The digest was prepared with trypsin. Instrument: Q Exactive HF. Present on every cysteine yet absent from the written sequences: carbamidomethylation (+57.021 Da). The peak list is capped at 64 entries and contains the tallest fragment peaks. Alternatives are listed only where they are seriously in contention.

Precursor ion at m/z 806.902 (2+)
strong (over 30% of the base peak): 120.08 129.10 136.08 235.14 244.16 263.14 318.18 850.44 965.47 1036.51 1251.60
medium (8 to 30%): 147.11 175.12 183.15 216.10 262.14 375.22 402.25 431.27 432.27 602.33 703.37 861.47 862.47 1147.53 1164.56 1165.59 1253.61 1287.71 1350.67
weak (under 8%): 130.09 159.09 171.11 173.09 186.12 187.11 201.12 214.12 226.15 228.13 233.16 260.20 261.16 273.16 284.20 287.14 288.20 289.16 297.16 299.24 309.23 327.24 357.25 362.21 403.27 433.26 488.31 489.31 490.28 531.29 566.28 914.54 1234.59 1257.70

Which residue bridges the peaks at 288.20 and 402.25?
The difference is 114.05, which corresponds to asparagine (N), residue mass 114.04.

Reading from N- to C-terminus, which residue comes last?
R (arginine).

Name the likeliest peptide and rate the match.
YVVSQADFTAENLR 0.99

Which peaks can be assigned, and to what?
235.14: a2 | 263.14: b2 | 1036.51: y9 | 1251.60: y11 | 136.08: imm Y | 965.47: y8 | 850.44: y7 | 120.08: imm F | 1350.67: y12 | 703.37: y6 | 1164.56: y10 | 175.12: y1 | 602.33: y5 | 216.10: int SQ | 402.25: y3 | 1147.53: y10-NH3 | 362.21: b3 | 531.29: y4 | 287.14: int SQA | 187.11: int VS | 288.20: y2 | 228.13: int NL | 173.09: int TA

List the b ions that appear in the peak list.
b2 and b3.